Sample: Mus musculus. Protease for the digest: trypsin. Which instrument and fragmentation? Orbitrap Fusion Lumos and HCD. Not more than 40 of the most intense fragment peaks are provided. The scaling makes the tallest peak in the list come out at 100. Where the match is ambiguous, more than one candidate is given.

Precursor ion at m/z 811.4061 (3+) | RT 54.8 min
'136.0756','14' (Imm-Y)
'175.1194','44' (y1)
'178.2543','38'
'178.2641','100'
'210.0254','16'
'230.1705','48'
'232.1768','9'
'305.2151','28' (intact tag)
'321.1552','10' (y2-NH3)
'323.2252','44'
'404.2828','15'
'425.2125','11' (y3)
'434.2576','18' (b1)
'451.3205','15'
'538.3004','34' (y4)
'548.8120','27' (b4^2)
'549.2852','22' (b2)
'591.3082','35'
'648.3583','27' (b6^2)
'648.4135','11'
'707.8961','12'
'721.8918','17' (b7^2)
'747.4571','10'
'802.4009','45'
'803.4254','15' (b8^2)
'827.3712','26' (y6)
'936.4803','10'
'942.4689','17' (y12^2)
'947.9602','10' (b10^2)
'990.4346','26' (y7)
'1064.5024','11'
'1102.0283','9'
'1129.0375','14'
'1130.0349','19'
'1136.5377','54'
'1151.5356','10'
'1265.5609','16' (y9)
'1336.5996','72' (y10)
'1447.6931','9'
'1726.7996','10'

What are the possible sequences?
(tmtpro)-EDK(tmtpro)DAQFYC(cam)ELSYR (very high, 99%)

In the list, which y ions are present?
y1, y3, y4, y6, y7, y9, y10 and y12.

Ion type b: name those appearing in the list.
b1, b2, b4, b6, b7, b8 and b10.

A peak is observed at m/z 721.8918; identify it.
The peak at m/z 721.8918 is b7^2: the first 7 residues (EDKDAQF), charge 2+.

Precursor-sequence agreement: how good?
The error is -0.4 ppm, given a calculated m/z of 811.4064.